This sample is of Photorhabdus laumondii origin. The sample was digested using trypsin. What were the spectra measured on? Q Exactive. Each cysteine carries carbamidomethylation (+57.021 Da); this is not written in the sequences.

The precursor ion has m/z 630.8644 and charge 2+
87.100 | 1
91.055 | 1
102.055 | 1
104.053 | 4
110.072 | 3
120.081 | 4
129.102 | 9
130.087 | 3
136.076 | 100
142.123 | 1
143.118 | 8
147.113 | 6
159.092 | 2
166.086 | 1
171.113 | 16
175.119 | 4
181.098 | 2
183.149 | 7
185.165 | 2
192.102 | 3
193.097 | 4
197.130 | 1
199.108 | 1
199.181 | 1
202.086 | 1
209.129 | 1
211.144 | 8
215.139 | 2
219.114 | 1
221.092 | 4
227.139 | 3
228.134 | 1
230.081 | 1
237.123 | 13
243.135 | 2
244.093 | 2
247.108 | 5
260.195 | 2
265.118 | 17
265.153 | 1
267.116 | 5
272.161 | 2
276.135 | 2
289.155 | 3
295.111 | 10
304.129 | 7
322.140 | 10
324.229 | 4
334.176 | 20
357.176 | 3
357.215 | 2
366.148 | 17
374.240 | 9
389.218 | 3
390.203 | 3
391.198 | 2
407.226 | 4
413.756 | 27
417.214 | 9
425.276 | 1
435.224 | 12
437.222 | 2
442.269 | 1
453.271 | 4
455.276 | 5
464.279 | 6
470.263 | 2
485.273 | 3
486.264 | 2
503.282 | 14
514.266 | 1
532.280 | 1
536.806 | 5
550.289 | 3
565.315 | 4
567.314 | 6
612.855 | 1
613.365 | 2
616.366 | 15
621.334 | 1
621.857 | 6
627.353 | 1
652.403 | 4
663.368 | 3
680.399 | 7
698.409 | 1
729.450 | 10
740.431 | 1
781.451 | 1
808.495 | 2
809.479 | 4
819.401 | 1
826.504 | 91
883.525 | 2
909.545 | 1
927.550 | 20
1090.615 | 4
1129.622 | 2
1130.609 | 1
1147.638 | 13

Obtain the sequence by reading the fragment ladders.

The precursor sits at m/z 630.8644 with charge 2+, so the neutral mass is 1259.714 Da.

The y series goes from the C-terminus, and its starting value is water plus a proton (19.018):
y1 147.113: +128.095 = K
y2 260.195: +113.082 = L/I
y3 374.240: +114.045 = N
y4 503.282: +129.042 = E
y5 616.366: +113.084 = L/I
y6 729.450: +113.084 = L/I
y7 826.504: +97.054 = P
y8 927.550: +101.046 = T
y9 1090.615: +163.065 = Y
y10 1147.638: +57.023 = G
End of the y ladder to MH+: 113.08 = L/I

b series read N-terminus first; origin at a proton (1.007):
b2 171.113: +170.106 = a gap that may be A + V, or G + L/I (this step gives no order)
b3 334.176: +163.063 = Y
b4 435.224: +101.048 = T
b5 532.280: +97.056 = P

The peptide LGYTPLIENLK is the match, with a theoretical mass of 1259.713 Da. The steps do not tell L from I, so the letters chosen there are not shown by the ladders.

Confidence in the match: almost certain, 99%
Peak labels: 147.113 (y1 +K), 260.195 (y2 +L), 374.240 (y3 +N), 503.282 (y4 +E), 616.366 (y5 +I), 729.450 (y6 +L), 826.504 (y7 +P), 413.756 (y7 2+), 927.550 (y8 +T), 464.279 (y8 2+), 1090.615 (y9 +Y), 1147.638 (y10 +G), 171.113 (b2 +LG), 334.176 (b3 +Y), 435.224 (b4 +T), 532.280 (b5 +P), 129.102 (y1-H2O), 130.087 (y1-NH3), 357.215 (y3-NH3), 485.273 (y4-H2O), 808.495 (y7-H2O), 809.479 (y7-NH3), 909.545 (y8-H2O), 455.276 (y8-H2O 2+), 536.806 (y9-H2O 2+), 1129.622 (y10-H2O), 1130.609 (y10-NH3), 565.315 (y10-H2O 2+), 417.214 (b4-H2O), 514.266 (b5-H2O), 627.353 (b6-H2O), 740.431 (b7-H2O), 143.118 (a2), 407.226 (a4), 621.857 (precursor-H2O 2+), 181.098 (int TP-H2O), 183.149 (int PL-CO), 193.097 (int GY-CO), 199.108 (int TP), 211.144 (int PL), 215.139 (int IE-CO), 221.092 (int GY), 228.134 (int NL), 237.123 (int YT-CO), 243.135 (int IE), 244.093 (int EN), 247.108 (int YT-H2O), 265.118 (int YT), 304.129 (int GYT-H2O), 322.140 (int GYT), 324.229 (int PLI), 357.176 (int IEN), 425.276 (int TPLI), 453.271 (int PLIE), 470.263 (int LIEN), 567.314 (int PLIEN), 680.399 (int PLIENL), 102.055 (immonium E), 136.076 (immonium Y)